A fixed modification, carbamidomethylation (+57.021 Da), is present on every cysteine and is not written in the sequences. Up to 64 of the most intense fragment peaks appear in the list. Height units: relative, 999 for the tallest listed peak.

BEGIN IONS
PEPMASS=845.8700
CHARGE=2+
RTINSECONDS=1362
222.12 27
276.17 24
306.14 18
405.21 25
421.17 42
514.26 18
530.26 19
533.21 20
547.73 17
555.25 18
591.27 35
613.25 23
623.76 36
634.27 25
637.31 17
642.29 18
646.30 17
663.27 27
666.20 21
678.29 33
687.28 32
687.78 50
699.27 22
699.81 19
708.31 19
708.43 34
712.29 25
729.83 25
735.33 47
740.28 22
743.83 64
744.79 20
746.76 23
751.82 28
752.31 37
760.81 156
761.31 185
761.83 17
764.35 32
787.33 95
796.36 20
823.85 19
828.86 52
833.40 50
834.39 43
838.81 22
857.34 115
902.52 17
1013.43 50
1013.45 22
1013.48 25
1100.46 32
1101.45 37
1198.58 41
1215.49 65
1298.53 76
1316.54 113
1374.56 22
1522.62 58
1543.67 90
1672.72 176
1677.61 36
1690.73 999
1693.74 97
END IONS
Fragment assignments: 306.14 internal FGT | 421.17 internal FGTD | 591.27 b6 | 642.29 b14-H2O++ | 678.29 y15-H2O++ | 687.28 y15++ | 687.78 y15++ 13C | 699.27 y7 | 699.81 b15-NH3++ | 708.31 b15++ | 735.33 b8 | 743.83 b16++ | 751.82 y16-H2O++ | 752.31 y16-NH3++ | 760.81 y16++ | 761.31 y16++ 13C | 787.33 y17-H2O++ | 834.39 b9 | 857.34 y9 | 1013.43 y11 | 1100.46 y12 | 1215.49 y13 | 1298.53 y14-H2O | 1316.54 y14 | 1543.67 b17 | 1690.73 precursor
Putative peptide: VAFGTDSGVSAHGDNAGE (prob. 99%)
Mods: none
Formula: C69H103N21O29
Calculated monoisotopic mass: 1689.7231 Da
Error: +1.4 ppm
Explained intensity: 67%
Cleavages seen: 12 of 17
From protein: Imidazolonepropionase-related amidohydrolase (CCNA_00302, A0A0H3C5L3)
Protein positions: 341-358
Species: Caulobacter vibrioides
Specificity: one end was not made by the enzyme
Stretches of unproven order: V1-A2, S10-A11, H12-N15

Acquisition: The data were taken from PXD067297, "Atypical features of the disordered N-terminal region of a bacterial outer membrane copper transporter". The sample comes from Caulobacter vibrioides NA1000. Proteins were cut into peptides with trypsin. The mass spectrometer was timsTOF Pro.